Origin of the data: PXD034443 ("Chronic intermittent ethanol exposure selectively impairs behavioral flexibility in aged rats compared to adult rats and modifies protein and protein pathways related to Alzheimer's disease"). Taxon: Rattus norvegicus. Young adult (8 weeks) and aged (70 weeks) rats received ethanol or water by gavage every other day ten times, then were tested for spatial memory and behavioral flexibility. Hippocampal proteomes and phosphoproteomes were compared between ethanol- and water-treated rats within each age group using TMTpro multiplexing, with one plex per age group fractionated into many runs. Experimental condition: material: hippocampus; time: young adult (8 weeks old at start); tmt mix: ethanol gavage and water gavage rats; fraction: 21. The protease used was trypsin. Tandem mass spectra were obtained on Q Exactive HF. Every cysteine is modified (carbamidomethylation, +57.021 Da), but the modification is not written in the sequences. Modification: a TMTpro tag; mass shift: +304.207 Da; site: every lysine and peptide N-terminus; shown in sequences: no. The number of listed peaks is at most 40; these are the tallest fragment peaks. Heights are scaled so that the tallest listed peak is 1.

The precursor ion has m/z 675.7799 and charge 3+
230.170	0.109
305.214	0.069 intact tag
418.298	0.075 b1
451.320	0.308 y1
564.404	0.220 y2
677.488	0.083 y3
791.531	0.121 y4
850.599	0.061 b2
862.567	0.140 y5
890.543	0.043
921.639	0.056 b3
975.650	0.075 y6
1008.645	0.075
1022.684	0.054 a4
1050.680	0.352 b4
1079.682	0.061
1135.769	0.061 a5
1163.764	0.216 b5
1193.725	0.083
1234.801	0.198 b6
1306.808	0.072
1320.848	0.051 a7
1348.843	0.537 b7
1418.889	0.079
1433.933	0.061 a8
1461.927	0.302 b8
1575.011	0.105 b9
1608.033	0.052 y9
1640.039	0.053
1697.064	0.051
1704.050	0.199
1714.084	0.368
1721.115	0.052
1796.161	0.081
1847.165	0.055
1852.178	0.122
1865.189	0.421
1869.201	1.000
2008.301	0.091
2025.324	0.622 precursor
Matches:
- LKAEIANLIK | 99%
Calculated monoisotopic mass: 2024.3179 Da
Error: -0.0 ppm
Intensity explained: 56%
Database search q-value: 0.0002
Species: Rattus norvegicus
Observed mass: 2024.318 Da